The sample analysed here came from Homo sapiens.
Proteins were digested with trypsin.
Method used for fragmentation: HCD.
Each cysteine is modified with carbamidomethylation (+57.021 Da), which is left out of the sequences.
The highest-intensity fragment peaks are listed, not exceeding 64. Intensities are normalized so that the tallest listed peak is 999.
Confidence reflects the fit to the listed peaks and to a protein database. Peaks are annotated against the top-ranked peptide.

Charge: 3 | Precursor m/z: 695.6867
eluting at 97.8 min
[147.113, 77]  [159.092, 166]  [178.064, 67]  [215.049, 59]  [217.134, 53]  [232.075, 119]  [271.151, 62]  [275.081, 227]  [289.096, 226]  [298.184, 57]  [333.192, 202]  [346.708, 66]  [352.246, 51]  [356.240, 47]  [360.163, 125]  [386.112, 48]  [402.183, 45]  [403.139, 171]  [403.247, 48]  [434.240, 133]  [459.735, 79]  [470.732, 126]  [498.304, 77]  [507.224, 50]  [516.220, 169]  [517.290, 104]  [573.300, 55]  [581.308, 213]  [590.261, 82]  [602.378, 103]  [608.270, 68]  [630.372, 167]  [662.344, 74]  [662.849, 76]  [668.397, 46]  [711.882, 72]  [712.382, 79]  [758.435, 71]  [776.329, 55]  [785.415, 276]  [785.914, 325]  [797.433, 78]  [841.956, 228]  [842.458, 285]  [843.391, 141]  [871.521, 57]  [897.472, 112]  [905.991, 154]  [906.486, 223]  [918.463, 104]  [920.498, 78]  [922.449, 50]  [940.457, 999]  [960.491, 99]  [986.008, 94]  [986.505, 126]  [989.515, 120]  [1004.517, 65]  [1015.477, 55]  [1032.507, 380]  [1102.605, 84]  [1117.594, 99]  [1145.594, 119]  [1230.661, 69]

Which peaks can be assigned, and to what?
147.113 -> y1, 333.192 -> y2, 434.240 -> y3, 581.308 -> y4, 940.457 -> y7, 470.732 -> y7(2+), 662.344 -> y10(2+), 711.882 -> y11(2+), 785.415 -> y12(2+), 841.956 -> y13(2+), 905.991 -> y14(2+), 986.008 -> y15(2+), 275.081 -> b2, 403.139 -> b3, 516.220 -> b4, 918.463 -> b7, 459.735 -> b7(2+), 1032.507 -> b8, 1145.594 -> b9, 573.300 -> b9(2+), 922.449 -> y7-H2O, 897.472 -> y14-NH3(2+), 386.112 -> b3-NH3, 1015.477 -> b8-NH3, 1117.594 -> a9, 271.151 -> int. RN, 289.096 -> int. CQ, 402.183 -> int. CQI, 403.247 -> int. FVR, 507.224 -> int. PFDF, 517.290 -> int. FVRN, 608.270 -> int. PFDFT, 159.092 -> Imm-W, 662.849 -> y10(2+) M+1, 712.382 -> y11(2+) M+1, 785.914 -> y12(2+) M+1, 842.458 -> y13(2+) M+1, 906.486 -> y14(2+) M+1, 986.505 -> y15(2+) M+1

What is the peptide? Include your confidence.
[Carbamyl]-ACQIFVRNLPFDFTWK (confidence 0.99)

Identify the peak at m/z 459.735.
The identity of the m/z 459.735 peak is b7(2+): the first 7 residues (ACQIFVR), charge 2+.

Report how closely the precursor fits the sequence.
Theoretical m/z 695.6840; mass error +3.9 ppm.

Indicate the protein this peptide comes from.
Heterogeneous nuclear ribonucleoprotein M (HNRNPM, P52272), residues 652 to 667.